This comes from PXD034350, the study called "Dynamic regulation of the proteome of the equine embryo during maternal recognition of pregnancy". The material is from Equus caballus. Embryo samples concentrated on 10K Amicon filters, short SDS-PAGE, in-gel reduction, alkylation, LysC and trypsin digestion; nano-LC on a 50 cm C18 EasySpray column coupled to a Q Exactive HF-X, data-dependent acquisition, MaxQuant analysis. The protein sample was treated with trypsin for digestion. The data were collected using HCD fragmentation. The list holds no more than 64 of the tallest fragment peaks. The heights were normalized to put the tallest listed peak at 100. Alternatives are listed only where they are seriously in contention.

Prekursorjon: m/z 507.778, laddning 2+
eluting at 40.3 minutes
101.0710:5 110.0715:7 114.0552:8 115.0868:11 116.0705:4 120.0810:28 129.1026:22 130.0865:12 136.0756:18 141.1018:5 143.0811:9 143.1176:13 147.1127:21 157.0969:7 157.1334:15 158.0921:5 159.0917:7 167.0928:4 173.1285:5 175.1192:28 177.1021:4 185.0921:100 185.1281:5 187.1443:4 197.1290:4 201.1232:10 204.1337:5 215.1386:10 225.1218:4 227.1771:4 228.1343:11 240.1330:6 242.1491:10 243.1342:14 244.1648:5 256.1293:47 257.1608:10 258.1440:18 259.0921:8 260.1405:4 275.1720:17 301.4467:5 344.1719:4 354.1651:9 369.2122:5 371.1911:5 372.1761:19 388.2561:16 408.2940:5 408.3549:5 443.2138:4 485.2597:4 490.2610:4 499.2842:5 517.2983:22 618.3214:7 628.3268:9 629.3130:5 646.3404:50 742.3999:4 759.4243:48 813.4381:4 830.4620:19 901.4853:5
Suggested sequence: (ac)-AAALEELQK
Certainty: 0.99
Runners-up: none close
Modifications: acetylation on the N-terminus; Elemental formula: C44H75N11O16; Calculated mass: 1013.5393 Da; Intensity explained: 74%; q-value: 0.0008; From protein: Calcyclin-binding protein (CACYBP, A0A9L0SIR0); Residues: 2-10; Species: Equus caballus; Neutral mass: 1013.541 Da
Peak identities: 101.07 -> immonium Q, 114.06 -> b1, 115.09 -> int AA-CO, 129.10 -> y1-H2O, 130.09 -> y1-NH3, 143.08 -> int AA, 147.11 -> y1, 157.10 -> a2, 157.13 -> int AL-CO, 185.09 -> b2, 185.13 -> int AL, 215.14 -> int LE-CO, 225.12 -> int LE-H2O, 228.13 -> a3, 242.15 -> int LQ, 243.13 -> int LE, 256.13 -> b3, 257.16 -> y2-H2O, 258.14 -> y2-NH3, 259.09 -> int EE, 275.17 -> y2, 354.17 -> int LEE-H2O, 369.21 -> b4, 371.19 -> int ELQ, 372.18 -> int LEE, 388.26 -> y3, 443.21 -> int ALEE, 485.26 -> int LEEL, 499.28 -> y4-H2O, 517.30 -> y4, 628.33 -> y5-H2O, 629.31 -> y5-NH3, 646.34 -> y5, 742.40 -> y6-NH3, 759.42 -> y6, 813.44 -> y7-NH3, 830.46 -> y7